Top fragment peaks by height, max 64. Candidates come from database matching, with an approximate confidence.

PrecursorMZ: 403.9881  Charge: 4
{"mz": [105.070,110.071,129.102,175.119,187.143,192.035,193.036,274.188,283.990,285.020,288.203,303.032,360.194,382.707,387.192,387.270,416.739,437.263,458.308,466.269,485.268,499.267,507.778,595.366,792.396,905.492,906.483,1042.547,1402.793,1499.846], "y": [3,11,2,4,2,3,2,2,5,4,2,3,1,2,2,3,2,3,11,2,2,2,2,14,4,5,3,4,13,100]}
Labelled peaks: y1+ (175.12), y2+ (274.19), y3+ (387.27), y4+ (458.31), y5+ (595.37), y11+ (1402.79), y12+ (1499.85), b7+ (905.49), Imm-H (110.07)
Call: LPFREVYLHAIVR, probability 99%
Calculated monoisotopic mass: 1611.9249 Da
Cleavages seen: 8 of 12
Species: Homo sapiens
Measured neutral mass: 1611.923 Da
Order not shown by the fragments: F3-Y7

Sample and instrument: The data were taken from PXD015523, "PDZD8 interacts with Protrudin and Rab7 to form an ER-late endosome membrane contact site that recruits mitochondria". This one is from Homo sapiens. Recorded for this sample: strain: HCT116; material: cells; treatment: DSP crosslinking; extract: immunoprecipitation, on-bead tryptic digest. The digest was prepared with trypsin. What were the spectra measured on? Q Exactive Plus. Fragments with a clear isotope pattern were recalculated as singly charged ions.